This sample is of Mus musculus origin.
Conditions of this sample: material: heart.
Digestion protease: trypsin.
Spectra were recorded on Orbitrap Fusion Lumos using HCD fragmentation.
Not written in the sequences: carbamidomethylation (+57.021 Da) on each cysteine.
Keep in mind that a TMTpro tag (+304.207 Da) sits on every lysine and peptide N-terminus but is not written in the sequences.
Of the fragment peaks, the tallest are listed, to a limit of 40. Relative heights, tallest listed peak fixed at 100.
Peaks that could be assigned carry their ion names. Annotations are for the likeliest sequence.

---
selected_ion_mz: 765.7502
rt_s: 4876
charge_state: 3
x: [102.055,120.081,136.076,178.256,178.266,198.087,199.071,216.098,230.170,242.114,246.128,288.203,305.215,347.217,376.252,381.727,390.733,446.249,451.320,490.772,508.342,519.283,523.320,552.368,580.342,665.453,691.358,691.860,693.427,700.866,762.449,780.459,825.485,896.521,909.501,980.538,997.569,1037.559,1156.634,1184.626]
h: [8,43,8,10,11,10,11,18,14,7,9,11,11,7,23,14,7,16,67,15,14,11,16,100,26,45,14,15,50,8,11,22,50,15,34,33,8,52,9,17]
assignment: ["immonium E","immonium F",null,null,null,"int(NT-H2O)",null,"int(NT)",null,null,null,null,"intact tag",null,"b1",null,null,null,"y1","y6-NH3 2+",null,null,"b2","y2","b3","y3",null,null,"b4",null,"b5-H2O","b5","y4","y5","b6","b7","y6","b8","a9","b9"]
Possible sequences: {"AFGLSEAGFNTACLTK": 0.99}
Chemical formula: C90[13C]14H165N21[15N]4O30S
Monoisotopic mass: 2294.2226 Da
Precursor error: +2.7 ppm
Explained intensity: 79%
Cleavages seen: 15 of 15
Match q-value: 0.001
Peptide ends: one end was not made by the enzyme
Order not fixed by the main ion series: none